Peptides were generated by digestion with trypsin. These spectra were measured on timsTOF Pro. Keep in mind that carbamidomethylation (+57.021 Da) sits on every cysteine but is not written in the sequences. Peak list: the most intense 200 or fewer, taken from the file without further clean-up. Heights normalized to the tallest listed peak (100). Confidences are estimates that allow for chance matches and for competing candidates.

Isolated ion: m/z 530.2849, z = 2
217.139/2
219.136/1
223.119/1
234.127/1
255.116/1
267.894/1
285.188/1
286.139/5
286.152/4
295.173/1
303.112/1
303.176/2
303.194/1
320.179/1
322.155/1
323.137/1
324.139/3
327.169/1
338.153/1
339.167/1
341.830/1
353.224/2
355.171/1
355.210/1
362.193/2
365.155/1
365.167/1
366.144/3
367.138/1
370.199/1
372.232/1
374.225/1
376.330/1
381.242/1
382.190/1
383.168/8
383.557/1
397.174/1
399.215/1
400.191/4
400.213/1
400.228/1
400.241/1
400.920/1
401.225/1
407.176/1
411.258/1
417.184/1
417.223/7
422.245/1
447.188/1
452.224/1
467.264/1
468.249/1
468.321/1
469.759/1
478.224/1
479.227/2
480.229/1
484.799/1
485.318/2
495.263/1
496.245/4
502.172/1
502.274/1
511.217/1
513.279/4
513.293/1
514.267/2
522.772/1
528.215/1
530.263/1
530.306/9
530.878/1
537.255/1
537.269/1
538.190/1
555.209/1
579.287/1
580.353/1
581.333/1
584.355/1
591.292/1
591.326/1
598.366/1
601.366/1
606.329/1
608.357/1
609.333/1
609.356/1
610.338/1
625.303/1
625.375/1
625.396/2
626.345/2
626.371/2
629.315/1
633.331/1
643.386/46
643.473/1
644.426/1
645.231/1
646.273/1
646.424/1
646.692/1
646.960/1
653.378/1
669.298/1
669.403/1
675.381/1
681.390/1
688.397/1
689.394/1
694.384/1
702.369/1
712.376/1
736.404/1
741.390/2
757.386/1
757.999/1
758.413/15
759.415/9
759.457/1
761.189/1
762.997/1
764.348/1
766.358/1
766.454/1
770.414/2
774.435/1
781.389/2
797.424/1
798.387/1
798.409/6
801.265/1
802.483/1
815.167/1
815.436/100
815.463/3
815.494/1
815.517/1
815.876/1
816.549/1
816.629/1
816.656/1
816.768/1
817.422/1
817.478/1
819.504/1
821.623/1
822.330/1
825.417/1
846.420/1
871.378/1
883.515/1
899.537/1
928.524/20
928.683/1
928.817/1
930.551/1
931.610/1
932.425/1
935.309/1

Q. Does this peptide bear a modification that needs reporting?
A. No.

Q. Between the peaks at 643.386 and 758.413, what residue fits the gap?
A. Subtraction gives 115.027, which matches the residue mass of aspartate (D) (115.027).

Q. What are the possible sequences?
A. MIGDLLNQR, 99%

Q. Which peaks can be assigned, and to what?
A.
217.139  a2
286.139  int(IGD)
286.152  y2-NH3
303.176  y2
399.215  y7-H2O++
400.191  y3-NH3
417.184  b4
417.223  y3
513.279  y4-NH3
626.371  y5-NH3
643.386  y5
741.390  y6-NH3
757.386  b7
758.413  y6
759.415  y6 isotope
797.424  y7-H2O
798.409  y7-NH3
815.436  y7
928.524  y8

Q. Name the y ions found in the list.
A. y2, y3, y5, y6, y7 and y8.